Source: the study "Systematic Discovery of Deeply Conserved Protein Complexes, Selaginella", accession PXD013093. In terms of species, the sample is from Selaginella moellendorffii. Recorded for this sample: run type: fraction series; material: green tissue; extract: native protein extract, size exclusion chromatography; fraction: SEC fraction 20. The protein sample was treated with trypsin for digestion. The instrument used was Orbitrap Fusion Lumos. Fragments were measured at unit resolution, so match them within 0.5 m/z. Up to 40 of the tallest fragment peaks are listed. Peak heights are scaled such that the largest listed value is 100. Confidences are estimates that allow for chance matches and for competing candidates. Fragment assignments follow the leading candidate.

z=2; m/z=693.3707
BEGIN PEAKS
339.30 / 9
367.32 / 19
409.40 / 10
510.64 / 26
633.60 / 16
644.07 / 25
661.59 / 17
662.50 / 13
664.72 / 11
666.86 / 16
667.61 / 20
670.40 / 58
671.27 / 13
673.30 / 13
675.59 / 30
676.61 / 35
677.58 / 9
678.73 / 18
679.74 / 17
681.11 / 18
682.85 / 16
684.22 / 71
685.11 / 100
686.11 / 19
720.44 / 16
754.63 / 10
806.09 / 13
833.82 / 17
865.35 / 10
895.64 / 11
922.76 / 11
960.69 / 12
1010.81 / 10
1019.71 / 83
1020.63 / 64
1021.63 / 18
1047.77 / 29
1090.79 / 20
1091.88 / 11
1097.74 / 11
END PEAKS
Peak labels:
y8	922.76
y9 +P	1019.71
y9^2	510.64
y10 +A	1090.79
y12^2 +PV	644.07
b4	367.32
y6-H2O	720.44
a4	339.30
prec-H2O^2	684.22
y9 iso1	1020.63
y10 iso1	1091.88
Call: VPVAPPSTM(ox)TIEK 90%
PTMs: oxidation on M9; Mass error: -0.3 ppm; Bonds covered: 4 of 12; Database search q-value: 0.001; Protein match: 3-dehydroquinate synthase (SELMODRAFT_118982, D8SK29); Position in protein: 304-316; Neutral mass: 1384.727 Da